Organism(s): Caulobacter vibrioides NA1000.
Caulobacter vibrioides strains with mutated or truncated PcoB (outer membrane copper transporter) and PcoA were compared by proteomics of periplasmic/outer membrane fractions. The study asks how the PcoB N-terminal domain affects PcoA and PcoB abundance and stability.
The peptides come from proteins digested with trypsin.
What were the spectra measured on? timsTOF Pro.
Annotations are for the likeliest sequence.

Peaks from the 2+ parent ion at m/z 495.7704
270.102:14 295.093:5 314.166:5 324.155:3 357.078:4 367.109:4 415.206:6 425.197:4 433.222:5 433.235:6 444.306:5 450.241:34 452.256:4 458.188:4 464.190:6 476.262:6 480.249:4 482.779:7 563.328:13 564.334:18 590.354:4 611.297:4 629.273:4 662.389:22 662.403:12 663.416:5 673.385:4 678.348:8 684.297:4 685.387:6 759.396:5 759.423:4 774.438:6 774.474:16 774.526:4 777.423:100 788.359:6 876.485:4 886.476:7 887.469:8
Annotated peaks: [(450.241, "y(3) +FQR"), (563.328, "y(4) +I"), (662.403, "y(5) +V"), (777.423, "y(6) +D"), (876.485, "y(7) +V"), (433.222, "y(3)-NH3"), (759.423, "y(6)-H2O")]
Peptide: NVDVIFQR
Estimated confidence: high
PTMs: none | Theoretical neutral mass: 989.5294 Da | Mass error: -3.2 ppm | Matched intensity: 44% | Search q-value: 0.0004 | Source protein: Adenylosuccinate lyase (CCNA_02572, A0A0H3CCG5) | Precursor neutral mass: 989.526 Da | Order taken from the database: F6-R8